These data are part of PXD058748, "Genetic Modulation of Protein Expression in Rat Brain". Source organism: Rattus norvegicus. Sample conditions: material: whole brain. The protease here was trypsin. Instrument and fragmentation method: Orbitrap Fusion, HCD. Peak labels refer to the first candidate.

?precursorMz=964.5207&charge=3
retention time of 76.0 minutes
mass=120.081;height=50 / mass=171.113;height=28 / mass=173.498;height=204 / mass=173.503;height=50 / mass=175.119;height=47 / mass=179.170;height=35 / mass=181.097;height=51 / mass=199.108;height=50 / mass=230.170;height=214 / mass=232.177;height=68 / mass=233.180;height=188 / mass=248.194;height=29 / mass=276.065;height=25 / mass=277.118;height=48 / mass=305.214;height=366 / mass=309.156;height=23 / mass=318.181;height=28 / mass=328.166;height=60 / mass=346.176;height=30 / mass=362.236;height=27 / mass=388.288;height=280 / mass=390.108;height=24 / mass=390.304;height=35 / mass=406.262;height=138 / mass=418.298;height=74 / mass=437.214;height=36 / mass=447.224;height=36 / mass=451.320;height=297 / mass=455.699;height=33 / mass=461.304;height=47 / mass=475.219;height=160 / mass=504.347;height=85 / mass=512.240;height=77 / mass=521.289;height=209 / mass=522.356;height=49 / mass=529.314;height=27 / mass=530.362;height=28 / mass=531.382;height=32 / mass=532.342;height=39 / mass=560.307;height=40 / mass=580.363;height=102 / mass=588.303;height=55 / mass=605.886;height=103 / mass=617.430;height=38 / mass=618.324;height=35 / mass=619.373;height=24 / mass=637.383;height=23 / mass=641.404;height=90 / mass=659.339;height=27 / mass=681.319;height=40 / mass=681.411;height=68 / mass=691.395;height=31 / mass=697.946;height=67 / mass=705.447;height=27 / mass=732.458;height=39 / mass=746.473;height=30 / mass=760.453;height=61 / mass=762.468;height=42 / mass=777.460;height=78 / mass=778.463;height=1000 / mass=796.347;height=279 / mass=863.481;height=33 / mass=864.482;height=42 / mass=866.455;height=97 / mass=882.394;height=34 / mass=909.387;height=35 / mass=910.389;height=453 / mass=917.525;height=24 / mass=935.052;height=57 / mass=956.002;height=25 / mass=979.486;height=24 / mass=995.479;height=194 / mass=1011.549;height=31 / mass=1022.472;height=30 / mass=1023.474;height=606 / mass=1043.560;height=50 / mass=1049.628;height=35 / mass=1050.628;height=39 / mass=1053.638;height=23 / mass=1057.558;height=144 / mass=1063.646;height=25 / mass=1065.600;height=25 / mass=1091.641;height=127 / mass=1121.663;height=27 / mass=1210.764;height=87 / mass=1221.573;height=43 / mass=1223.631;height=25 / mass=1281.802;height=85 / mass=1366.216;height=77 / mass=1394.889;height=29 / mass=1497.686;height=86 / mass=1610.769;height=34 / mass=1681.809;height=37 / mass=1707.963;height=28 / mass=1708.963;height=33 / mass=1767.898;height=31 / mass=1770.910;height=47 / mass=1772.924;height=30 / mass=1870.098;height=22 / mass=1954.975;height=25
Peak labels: 451.320 [y1 +K[TMTpro]], 580.363 [y2 +E], 681.411 [y3 +T], 778.463 [y4 +P], 1210.764 [y5 +K[TMTpro]], 605.886 [y5²⁺], 1281.802 [y6 +A], 641.404 [y6²⁺], 1394.889 [y7 +I], 697.946 [y7²⁺], 762.468 [y8²⁺ +E], 935.052 [y11²⁺ +PTF], 406.262 [b1 +[TMTpro]-T], 521.289 [b2 +D], 681.319 [b3 +C[Carbamidomethyl]], 796.347 [b4 +D], 910.389 [b5 +N], 1023.474 [b6 +L], 1221.573 [b8 +PT], 1497.686 [b10 +FE], 1610.769 [b11 +I], 1681.809 [b12 +A], 1057.558 [b13²⁺ +K[TMTpro]], 760.453 [y4-H2O], 882.394 [a5], 995.479 [a6], 171.113 [int PT-CO], 181.097 [int PT-H2O], 199.108 [int PT], 276.065 [int DC[Carbamidomethyl]], 277.118 [int FE], 328.166 [int PTF-H2O], 346.176 [int PTF], 390.108 [int C[Carbamidomethyl]DN], 475.219 [int PTFE], 504.347 [int AK[TMTpro]], 530.362 [int K[TMTpro]P], 588.303 [int PTFEI], 617.430 [int IAK[TMTpro]], 659.339 [int PTFEIA], 746.473 [int EIAK[TMTpro]], 120.081 [imm F], 305.214 [tag ion]
Top candidate: [TMTpro]-TDC[Carbamidomethyl]DNLPTFEIAK[TMTpro]PTEK[TMTpro]
Certainty: fairly confident
PTMs: a TMTpro tag on the N-terminus, carbamidomethylation on C3, a TMTpro tag on K13 and a TMTpro tag on K17; Chemical formula: C109[13C]21H210N24[15N]6O40S; Precursor mass error: -5.7 ppm; Matched intensity: 65%; Bonds covered: 15 of 16; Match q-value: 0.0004; Observed mass: 2890.540 Da; Order not shown by the fragments: P7-T8